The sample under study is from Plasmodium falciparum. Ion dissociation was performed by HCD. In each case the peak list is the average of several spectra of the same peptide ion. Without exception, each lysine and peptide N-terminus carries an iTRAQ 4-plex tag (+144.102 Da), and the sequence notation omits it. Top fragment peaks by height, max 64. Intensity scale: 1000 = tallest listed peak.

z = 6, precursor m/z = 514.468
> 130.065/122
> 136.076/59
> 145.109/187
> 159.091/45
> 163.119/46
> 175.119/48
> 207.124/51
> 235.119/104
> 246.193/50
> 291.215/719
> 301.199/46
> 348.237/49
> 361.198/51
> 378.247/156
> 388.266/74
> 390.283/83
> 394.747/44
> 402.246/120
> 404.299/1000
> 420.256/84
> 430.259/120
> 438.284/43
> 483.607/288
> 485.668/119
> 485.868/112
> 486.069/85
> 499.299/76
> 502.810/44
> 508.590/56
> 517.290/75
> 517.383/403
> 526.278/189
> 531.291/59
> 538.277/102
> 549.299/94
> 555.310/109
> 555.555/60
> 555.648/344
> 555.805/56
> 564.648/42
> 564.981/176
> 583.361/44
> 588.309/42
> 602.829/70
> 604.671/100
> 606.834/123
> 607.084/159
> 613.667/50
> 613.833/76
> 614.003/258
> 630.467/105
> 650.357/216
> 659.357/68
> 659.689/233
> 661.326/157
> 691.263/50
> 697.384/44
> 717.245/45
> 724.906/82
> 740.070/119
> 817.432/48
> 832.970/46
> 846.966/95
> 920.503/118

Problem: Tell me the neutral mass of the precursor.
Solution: Subtract 1.00728 from the m/z and multiply the result by 6: 3080.764 Da.

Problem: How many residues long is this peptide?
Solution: 21 residues in total.

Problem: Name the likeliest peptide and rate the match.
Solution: NLSSDKEKNPFFHIQPHLILK (0.99)

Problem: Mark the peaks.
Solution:
tag ion 145.109
internal-PH-CO 207.124
internal-PH 235.119
y1 291.215
internal-KE 402.246
y2 404.299
b9³⁺ 483.607
y3 517.383
internal-FHIQ 526.278
b11³⁺ 564.981
b12³⁺ 614.003
y4 630.467
b13³⁺ 659.689
b5 661.326
b14³⁺ 697.384
b9²⁺ 724.906
b15³⁺ 740.070
b11²⁺ 846.966
b12²⁺ 920.503

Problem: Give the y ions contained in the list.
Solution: y1, y2, y3 and y4.

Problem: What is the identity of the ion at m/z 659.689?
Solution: The signal at m/z 659.689 corresponds to b13³⁺, namely the first 13 residues (NLSSDKEKNPFFH), charge 3+.

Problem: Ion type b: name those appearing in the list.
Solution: b5, b9, b11, b12, b13, b14 and b15.